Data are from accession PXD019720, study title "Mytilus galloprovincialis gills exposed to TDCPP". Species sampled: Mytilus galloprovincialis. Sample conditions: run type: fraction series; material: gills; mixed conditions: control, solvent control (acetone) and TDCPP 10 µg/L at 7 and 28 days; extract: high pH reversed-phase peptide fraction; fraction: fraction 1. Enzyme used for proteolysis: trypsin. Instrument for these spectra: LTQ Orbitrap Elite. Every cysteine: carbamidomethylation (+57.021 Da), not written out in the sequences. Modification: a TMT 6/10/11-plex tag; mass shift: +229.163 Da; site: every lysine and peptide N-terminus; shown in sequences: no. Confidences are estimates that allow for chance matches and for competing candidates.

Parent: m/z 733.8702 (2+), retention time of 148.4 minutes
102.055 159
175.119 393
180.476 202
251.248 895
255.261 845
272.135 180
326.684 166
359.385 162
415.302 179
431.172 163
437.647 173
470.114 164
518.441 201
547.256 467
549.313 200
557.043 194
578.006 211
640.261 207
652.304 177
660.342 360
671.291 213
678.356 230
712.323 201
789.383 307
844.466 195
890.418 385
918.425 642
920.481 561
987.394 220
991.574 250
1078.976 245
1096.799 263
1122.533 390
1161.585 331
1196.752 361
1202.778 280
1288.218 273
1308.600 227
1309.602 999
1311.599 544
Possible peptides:
#1 DSDIEELFNR: very high, 99%
Error: +0.5 ppm
Protein's organism: Mytilus galloprovincialis
Order taken from the database: S2-D3, L7-N9
Fragment matches: 175.12 y1; 549.31 y4; 678.36 y5; 920.48 y7; 1122.53 y9; 547.26 b3; 660.34 b4; 789.38 b5; 918.43 b6; 272.14 y2-NH3; 102.06 imm(E)